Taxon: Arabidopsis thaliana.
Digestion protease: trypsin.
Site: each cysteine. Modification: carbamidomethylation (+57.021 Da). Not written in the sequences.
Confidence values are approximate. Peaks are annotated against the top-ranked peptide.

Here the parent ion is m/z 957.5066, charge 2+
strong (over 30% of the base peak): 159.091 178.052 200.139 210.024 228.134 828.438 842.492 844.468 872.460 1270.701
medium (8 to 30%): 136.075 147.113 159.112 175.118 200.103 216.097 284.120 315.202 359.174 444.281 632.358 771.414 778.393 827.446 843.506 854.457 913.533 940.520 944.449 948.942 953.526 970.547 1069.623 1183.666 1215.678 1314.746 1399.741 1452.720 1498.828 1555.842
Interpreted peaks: 147.113 [y1], 444.281 [y4], 632.358 [y6], 842.492 [y8], 970.547 [y9], 1069.623 [y10], 1183.666 [y11], 1270.701 [y12], 1399.741 [y13], 1555.842 [y15], 228.134 [b2], 359.174 [b3], 944.449 [b9], 953.526 [y9-NH3], 1452.720 [b14-H2O], 200.139 [a2]
Proposed sequence: NIMGVESNVQPLTSPLSK
Certainty: very high, 99%
Share of listed intensity explained: 38%; Bond coverage: 11 of 17; Residues the ladder does not order: N1-I2, G4-V5, P11-L12, T13-S14, P15-S17